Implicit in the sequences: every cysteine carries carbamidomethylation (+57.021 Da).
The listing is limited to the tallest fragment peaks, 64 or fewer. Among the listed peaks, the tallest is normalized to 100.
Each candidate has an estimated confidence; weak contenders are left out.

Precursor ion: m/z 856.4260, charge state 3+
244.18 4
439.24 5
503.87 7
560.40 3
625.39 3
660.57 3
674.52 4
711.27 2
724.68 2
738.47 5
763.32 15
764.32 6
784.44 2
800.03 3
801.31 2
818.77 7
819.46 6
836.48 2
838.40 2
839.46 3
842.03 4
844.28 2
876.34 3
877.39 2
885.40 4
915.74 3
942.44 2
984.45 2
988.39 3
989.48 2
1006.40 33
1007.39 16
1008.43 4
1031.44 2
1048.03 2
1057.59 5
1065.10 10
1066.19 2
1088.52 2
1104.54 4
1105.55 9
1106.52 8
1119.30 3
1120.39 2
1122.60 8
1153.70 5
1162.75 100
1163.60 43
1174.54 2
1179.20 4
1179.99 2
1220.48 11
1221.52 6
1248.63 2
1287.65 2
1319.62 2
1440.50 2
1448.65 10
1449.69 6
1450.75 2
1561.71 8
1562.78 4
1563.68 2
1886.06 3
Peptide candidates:
#1 LPLN[+0.9840]GELFGYDVEIPDGHQIDPK | 98%
Chemical formula: C117H175N27O38; Calculated mass: 2566.2591 Da; Share of listed intensity explained: 68%; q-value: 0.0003; Measured neutral mass: 2566.256 Da; Stretches of unproven order: G5-L7, P15-D21, P22-K23
Ions assigned:
244.18 4 y2
439.24 5 b4
503.87 7 y9 2+
560.40 3 y10 2+
625.39 3 n/a
660.57 3 b12 2+
674.52 4 y12 2+
711.27 2 n/a
724.68 2 n/a
738.47 5 b7
763.32 15 n/a
764.32 6 n/a
784.44 2 n/a
800.03 3 n/a
801.31 2 n/a
818.77 7 y22 3+
819.46 6 n/a
836.48 2 n/a
838.40 2 n/a
839.46 3 n/a
842.03 4 y15 2+
844.28 2 n/a
876.34 3 n/a
877.39 2 n/a
885.40 4 b8
915.74 3 n/a
942.44 2 b9
984.45 2 n/a
988.39 3 y9-H2O
989.48 2 y9-H2O isotope
1006.40 33 y9
1007.39 16 y9 isotope
1008.43 4 n/a
1031.44 2 n/a
1048.03 2 n/a
1057.59 5 n/a
1065.10 10 y19 2+
1066.19 2 n/a
1088.52 2 b10-NH3
1104.54 4 n/a
1105.55 9 b10
1106.52 8 b10 isotope
1119.30 3 n/a
1120.39 2 n/a
1122.60 8 y20 2+
1153.70 5 b21-H2O 2+
1162.75 100 b21 2+
1163.60 43 n/a
1174.54 2 n/a
1179.20 4 y21 2+
1179.99 2 n/a
1220.48 11 b11
1221.52 6 b11 isotope
1248.63 2 y11
1287.65 2 n/a
1319.62 2 b12
1440.50 2 n/a
1448.65 10 b13
1449.69 6 b13 isotope
1450.75 2 n/a
1561.71 8 b14
1562.78 4 b14 isotope
1563.68 2 n/a
1886.06 3 n/a

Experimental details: The sample was obtained from Magallana gigas. Experimental condition: material: gill mitochondria; extract: phosphoprotein-enriched mitochondrial proteins. Cleaved with trypsin. Fragment m/z values are accurate only to about 0.5.